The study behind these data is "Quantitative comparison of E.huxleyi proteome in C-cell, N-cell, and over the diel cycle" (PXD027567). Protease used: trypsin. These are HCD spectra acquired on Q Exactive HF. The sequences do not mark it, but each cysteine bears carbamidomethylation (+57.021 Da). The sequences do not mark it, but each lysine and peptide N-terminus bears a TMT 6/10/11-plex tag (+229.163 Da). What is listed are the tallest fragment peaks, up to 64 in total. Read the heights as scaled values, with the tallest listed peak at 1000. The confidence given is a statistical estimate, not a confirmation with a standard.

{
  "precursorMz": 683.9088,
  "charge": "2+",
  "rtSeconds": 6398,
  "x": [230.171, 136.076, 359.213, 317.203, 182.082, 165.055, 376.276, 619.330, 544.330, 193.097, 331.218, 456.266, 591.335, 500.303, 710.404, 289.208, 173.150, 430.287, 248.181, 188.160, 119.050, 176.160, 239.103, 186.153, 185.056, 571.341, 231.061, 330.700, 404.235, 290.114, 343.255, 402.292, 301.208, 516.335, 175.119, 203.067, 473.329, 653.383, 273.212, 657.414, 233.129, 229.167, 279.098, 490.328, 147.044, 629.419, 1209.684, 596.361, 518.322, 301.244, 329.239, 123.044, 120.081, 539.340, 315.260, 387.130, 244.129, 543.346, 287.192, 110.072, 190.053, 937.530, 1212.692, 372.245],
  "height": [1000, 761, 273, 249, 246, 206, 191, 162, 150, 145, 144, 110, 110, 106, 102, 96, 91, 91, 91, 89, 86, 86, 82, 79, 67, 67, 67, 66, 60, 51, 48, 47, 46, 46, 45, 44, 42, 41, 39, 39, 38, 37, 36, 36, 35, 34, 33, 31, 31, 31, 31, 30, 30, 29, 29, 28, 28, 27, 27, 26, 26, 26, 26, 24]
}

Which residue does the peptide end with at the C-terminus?
Lysine, symbol K.

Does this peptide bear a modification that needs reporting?
No, none to report.

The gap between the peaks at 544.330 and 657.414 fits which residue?
A residue mass of 113.084, that of leucine or isoleucine (L/I), matches the observed gap of 113.084.

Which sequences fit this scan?
SLNLGGGYK
Confidence in the match: high
Also possible: none found

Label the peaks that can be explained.
imm. Y 136.076; whole tag 230.171; a1 289.208; b1 317.203; y1 376.276; a2 402.292; b2 430.287; a3 516.335; y2 539.340; b3 544.330; y3 596.361; a4 629.419; y4 653.383; b4 657.414; y5 710.404; y7 937.530